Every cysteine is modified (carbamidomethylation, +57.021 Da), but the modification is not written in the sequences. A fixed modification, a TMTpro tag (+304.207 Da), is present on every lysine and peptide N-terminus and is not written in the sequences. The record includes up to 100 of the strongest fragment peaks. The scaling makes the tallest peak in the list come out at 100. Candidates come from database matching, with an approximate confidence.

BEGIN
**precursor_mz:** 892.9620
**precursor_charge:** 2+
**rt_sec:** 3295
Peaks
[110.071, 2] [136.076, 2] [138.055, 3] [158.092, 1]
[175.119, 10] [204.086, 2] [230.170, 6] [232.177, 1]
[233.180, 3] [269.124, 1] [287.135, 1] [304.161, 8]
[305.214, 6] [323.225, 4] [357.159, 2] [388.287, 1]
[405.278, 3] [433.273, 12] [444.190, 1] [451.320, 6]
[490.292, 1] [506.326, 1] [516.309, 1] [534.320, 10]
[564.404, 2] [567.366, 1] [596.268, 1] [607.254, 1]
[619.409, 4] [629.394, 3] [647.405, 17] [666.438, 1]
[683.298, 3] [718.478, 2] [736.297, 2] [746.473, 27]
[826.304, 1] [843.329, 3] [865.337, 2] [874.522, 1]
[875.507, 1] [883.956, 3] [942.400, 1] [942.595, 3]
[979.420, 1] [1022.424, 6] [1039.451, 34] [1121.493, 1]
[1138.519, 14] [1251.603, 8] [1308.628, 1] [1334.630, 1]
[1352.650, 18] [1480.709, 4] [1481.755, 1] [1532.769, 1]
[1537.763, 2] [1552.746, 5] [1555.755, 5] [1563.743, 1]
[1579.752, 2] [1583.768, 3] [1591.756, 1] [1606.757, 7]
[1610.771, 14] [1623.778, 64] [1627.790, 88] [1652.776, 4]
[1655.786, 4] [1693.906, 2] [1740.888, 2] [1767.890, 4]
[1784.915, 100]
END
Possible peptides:
1. QTIVPVCSYEER: 99%
Modified residues: only the fixed ones
Chemical formula: C71[13C]7H126N18[15N]2O25S
Share of listed intensity explained: 55%
Backbone bonds with an ion: 10 of 11
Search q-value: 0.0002
Protein's organism: Rattus norvegicus
Neutral mass: 1783.909 Da
Annotated peaks:
immonium Y: 136.076
y1-NH3: 158.092
y1: 175.119
y2-NH3: 287.135
y2: 304.161
whole tag: 305.214
internal PVC: 357.159
a1: 405.278
b1: 433.273
internal PVCS: 444.190
a2: 506.326
b2-H2O: 516.309
b2: 534.320
y4: 596.268
internal PVCSY: 607.254
a3: 619.409
b3-H2O: 629.394
b3: 647.405
y5: 683.298
a4: 718.478
internal PVCSYE: 736.297
b4: 746.473
y6-NH3: 826.304
y6: 843.329
parent-H2O^2: 883.956
y7: 942.400
b6: 942.595
y8-NH3: 1022.424
y8: 1039.451
y9-NH3: 1121.493
y9: 1138.519
y10: 1251.603
y11-H2O: 1334.630
y11: 1352.650
b10: 1481.755
parent: 1784.915

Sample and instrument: Species sampled: Rattus norvegicus. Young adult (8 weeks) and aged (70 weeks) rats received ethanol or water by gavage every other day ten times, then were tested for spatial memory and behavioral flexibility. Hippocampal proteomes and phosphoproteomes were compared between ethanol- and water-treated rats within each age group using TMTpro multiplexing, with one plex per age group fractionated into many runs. The sample: material: hippocampus; time: aged (70 weeks old at start); tmt mix: ethanol gavage and water gavage rats; fraction: 22. Proteolysis: trypsin. Data were collected on Q Exactive HF.